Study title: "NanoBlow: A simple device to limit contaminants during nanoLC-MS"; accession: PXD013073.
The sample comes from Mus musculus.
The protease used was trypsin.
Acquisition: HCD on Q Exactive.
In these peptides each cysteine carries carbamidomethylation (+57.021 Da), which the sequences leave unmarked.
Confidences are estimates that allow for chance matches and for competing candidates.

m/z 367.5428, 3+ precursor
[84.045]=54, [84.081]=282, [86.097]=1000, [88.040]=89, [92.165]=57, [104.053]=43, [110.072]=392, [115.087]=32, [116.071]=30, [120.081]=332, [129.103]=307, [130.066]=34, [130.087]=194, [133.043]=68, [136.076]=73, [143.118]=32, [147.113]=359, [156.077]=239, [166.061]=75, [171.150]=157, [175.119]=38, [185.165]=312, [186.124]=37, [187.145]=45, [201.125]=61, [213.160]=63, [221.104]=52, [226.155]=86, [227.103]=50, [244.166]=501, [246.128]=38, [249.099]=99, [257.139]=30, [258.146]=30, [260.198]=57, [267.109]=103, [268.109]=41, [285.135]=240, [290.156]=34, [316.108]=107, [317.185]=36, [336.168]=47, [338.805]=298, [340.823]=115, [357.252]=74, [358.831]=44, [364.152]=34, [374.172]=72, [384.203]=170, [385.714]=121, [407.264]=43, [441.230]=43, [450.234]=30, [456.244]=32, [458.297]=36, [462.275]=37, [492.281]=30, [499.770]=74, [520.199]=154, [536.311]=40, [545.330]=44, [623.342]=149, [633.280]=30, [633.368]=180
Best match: FHVATSTLPK
ID confidence: high, 99%
Monoisotopic mass: 1099.6026 Da
Bond coverage: 7 of 9
Source protein: G-protein coupled receptor 37-like 1 (Gpr37l1, Q99JG2)
Annotation: imm K-17 at 84.081; imm L/I at 86.097; imm H at 110.072; imm F at 120.081; y1-18 at 129.103; y1-17 at 130.087; y1 at 147.113; y2-18 at 226.155; y2 at 244.166; a2 at 257.139; b2 at 285.135; y3 at 357.252; b3 at 384.203; y4 at 458.297; y5 at 545.330